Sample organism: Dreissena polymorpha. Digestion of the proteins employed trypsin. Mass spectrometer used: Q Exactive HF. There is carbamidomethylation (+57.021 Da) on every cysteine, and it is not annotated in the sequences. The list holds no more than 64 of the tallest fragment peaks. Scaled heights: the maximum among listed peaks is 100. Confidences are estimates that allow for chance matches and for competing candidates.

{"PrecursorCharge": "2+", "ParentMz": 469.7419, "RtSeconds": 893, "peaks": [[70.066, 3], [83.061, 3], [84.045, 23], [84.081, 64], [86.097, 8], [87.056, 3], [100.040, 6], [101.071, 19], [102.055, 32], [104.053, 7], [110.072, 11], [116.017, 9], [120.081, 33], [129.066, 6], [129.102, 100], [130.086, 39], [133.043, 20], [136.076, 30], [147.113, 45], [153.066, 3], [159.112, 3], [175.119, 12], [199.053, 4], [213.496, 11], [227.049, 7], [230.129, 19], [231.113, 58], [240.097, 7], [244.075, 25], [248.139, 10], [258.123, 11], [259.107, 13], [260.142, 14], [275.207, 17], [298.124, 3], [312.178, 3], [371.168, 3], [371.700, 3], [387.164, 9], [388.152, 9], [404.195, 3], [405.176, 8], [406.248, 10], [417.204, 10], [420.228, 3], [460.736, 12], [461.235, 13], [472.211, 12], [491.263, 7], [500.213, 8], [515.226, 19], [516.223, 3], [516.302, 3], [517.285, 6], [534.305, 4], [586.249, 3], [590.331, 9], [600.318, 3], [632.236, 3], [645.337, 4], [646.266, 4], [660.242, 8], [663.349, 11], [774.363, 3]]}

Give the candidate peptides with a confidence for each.
QFEQMKK [0.99]

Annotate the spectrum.
129.102 y1-H2O | 84.081 Imm-K-NH3 | 147.113 y1 | 130.086 y1-NH3 | 120.081 Imm-F | 102.055 Imm-E | 84.045 Imm-E-H2O | 515.226 b4-H2O | 101.071 a1 | 275.207 y2 | 259.107 b2-NH3 | 461.235 prec-H2O++ M+1 | 460.736 prec-H2O++ | 258.123 b2-H2O | 663.349 y5 | 406.248 y3 | 248.139 a2 | 387.164 b3-H2O | 388.152 b3-NH3 | 405.176 b3 | 104.053 Imm-M | 517.285 y4-NH3 | 645.337 y5-H2O | 646.266 b5-H2O | 534.305 y4 | 774.363 b6-H2O